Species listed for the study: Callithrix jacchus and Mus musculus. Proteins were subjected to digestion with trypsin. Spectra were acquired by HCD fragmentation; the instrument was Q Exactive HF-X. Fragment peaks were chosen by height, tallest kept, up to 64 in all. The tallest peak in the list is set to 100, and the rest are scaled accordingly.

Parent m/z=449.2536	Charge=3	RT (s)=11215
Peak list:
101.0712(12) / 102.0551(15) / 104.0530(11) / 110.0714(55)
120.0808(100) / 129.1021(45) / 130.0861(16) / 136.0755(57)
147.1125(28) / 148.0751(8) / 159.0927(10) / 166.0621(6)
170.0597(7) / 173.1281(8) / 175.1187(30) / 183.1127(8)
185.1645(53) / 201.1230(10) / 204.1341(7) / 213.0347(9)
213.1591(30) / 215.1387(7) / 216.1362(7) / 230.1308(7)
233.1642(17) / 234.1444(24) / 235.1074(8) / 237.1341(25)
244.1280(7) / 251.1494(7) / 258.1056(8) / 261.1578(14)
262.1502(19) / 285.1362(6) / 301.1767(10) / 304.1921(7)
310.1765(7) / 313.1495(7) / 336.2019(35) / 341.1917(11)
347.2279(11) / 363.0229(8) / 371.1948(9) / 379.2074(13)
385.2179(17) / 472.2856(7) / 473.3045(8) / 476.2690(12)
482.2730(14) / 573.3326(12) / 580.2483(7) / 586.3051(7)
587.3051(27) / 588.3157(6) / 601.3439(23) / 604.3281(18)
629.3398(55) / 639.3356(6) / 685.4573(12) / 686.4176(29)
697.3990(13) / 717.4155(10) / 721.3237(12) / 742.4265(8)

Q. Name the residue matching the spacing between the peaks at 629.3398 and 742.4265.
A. The observed gap, 113.0867, agrees with the residue mass of leucine or isoleucine (L/I), 113.0841.

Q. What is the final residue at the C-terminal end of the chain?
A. Lysine, K.

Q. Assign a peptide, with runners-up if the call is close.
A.
#1 IRDPFIQEISK (confidence 99%)

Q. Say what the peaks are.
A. 147.1125 y1 +K, 234.1444 y2 +S, 347.2279 y3 +I, 476.2690 y4 +E, 604.3281 y5 +Q, 717.4155 y6 +I, 385.2179 b3 +IRD, 482.2730 b4 +P, 629.3398 b5 +F, 742.4265 b6 +I, 129.1021 y1-H2O, 130.0861 y1-NH3, 216.1362 y2-H2O, 587.3051 y5-NH3, 601.3439 a5, 371.1948 IQE internal, 101.0712 Q immonium, 102.0551 E immonium, 120.0808 F immonium

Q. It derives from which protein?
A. G-protein coupled receptor-associated sorting protein 1 (GPRASP1, U3BS84, Callithrix jacchus), residues 1167 to 1177 (shared; other genes: 1).